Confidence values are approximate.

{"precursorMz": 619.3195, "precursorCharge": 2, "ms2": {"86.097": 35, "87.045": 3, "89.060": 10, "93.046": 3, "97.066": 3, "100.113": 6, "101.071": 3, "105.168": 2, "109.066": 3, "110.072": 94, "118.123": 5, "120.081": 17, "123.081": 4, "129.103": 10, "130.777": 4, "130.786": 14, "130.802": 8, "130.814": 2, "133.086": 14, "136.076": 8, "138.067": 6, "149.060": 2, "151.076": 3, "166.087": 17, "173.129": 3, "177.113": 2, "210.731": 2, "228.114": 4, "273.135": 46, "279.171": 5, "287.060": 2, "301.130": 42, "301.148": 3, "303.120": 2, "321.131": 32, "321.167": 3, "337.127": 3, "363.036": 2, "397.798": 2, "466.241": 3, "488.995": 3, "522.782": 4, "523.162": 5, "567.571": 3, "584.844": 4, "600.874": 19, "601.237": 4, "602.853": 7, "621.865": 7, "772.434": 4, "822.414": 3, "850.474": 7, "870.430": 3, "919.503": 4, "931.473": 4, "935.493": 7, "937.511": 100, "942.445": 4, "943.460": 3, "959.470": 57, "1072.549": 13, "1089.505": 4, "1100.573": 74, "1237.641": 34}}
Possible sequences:
  HYSSRLGSAIF | secure
PTMs: none
Elemental formula: C56H84N16O16
Calculated mass: 1236.6251 Da
Mass error: -0.5 ppm
Source protein: Sortilin-related receptor (SORL1, Q92673)
Species: Homo sapiens
Annotation:
ion	m/z
immonium L/I	86.097
immonium H	110.072
immonium F	120.081
immonium Y	136.076
y_1	166.087
a_2	273.135
y_2	279.171
b_2	301.130
y_8	850.474
b_8-H2O	870.430
y_9-H2O	919.503
a_9	931.473
y_9	937.511
b_9-NH3	942.445
b_9	959.470
b_10	1072.549
y_10	1100.573
prec	1237.641

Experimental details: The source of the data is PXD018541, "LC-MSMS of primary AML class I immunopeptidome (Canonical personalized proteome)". Sampled organism(s): Homo sapiens. Recorded for this sample: material: leukemic blasts; clinical group: acute myeloid leukemia; extract: MHC class I peptides. No protease was added before measurement. Instrument used: Q Exactive HF.